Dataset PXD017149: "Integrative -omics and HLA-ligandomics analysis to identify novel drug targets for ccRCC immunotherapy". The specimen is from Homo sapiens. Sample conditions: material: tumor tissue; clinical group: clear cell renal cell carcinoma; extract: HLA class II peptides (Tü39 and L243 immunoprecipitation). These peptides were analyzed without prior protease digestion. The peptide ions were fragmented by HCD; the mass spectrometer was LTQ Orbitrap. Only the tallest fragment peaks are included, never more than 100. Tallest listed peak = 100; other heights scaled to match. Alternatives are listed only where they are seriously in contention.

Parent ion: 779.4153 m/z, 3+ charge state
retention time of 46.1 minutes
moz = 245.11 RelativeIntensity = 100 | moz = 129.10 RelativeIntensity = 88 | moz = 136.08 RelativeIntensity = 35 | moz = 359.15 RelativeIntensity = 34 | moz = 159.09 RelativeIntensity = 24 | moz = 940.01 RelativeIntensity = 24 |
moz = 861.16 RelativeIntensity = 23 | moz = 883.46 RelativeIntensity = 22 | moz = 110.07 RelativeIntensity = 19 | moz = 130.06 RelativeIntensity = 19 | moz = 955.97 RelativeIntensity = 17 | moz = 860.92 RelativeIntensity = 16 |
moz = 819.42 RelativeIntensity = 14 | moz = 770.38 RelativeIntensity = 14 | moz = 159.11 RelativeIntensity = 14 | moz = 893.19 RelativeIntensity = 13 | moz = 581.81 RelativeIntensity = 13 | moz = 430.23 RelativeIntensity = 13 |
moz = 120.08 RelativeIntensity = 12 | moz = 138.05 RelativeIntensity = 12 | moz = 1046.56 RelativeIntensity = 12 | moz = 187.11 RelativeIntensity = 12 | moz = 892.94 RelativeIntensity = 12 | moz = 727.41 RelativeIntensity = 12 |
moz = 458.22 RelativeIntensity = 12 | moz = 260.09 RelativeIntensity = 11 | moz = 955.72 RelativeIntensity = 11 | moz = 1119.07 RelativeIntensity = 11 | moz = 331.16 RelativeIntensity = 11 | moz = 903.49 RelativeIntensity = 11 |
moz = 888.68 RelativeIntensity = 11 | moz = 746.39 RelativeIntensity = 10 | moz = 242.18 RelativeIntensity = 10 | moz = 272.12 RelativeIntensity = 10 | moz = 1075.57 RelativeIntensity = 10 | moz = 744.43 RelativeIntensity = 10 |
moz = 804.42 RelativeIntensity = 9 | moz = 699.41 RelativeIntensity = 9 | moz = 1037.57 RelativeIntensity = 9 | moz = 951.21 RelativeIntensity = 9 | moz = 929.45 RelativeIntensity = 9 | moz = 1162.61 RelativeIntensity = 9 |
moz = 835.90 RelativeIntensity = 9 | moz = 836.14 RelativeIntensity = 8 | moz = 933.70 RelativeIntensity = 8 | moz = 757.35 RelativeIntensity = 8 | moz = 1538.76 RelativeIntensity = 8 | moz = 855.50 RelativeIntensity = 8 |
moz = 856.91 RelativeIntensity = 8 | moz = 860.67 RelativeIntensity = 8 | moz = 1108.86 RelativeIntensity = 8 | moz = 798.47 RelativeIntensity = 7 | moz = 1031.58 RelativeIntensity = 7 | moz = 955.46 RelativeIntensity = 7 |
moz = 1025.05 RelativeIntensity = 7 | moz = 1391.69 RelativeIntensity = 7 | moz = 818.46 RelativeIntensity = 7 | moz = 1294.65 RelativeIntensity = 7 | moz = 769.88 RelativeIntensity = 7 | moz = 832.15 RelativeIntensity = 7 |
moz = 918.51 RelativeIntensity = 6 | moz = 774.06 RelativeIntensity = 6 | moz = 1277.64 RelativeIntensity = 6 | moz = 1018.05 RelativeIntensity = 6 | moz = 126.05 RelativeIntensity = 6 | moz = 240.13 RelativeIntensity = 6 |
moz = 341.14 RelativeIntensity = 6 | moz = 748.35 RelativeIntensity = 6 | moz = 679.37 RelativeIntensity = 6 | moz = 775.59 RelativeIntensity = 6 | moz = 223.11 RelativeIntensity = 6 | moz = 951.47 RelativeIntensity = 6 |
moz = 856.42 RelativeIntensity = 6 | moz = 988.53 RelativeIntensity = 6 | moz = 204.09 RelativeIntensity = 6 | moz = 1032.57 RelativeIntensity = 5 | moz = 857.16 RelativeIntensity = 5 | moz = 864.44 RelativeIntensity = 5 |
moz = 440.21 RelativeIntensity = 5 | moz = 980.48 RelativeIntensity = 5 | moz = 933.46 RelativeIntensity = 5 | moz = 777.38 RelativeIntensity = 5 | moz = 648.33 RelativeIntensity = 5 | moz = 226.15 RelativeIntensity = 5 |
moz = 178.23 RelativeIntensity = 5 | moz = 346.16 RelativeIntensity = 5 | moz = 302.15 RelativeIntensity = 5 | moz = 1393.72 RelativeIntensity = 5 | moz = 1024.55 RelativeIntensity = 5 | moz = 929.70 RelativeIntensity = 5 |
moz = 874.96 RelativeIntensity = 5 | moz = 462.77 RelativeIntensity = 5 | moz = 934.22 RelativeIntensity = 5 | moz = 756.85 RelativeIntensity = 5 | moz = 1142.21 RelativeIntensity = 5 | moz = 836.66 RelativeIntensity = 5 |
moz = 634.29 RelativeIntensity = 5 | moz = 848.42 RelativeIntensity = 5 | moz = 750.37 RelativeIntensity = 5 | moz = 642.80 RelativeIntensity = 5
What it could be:
* VSDGVIKVFNDMKVRKSSTPE | near certain
Molecular formula: C101H170N28O33S | Monoisotopic mass: 2335.2206 Da | Precursor error: +1.5 ppm | Explained intensity: 42% | Bonds covered: 17 of 20 | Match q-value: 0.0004 | Observed mass: 2335.224 Da | Residues the ladder does not order: K16-S18, P20-E21
Fragment assignments: y2 at 245.11 | b4 at 359.15 | y16(2+) at 940.01 | y15(2+) at 883.46 | y14(2+) at 819.42 | a2 at 159.11 | y10(2+) at 581.81 | a5 at 430.23 | immonium F at 120.08 | b19(2+) at 1046.56 | b2 at 187.11 | b5 at 458.22 | SDG internal at 260.09 | y20(2+) at 1119.07 | a4 at 331.16 | y8 at 903.49 | y20(3+) at 746.39 | DGV internal at 272.12 | y19(2+) at 1075.57 | y7 at 804.42 | b7 at 699.41 | b19-H2O(2+) at 1037.57 | y10 at 1162.61 | y13 at 1538.76 | b8 at 798.47 | y9 at 1031.58 | y12 at 1391.69 | y13(2+) at 769.88 | y11 at 1277.64 | y18(2+) at 1018.05 | b4-H2O at 341.14 | b5-H2O at 440.21 | y6 at 648.33 | y3 at 346.16 | y15-NH3(2+) at 874.96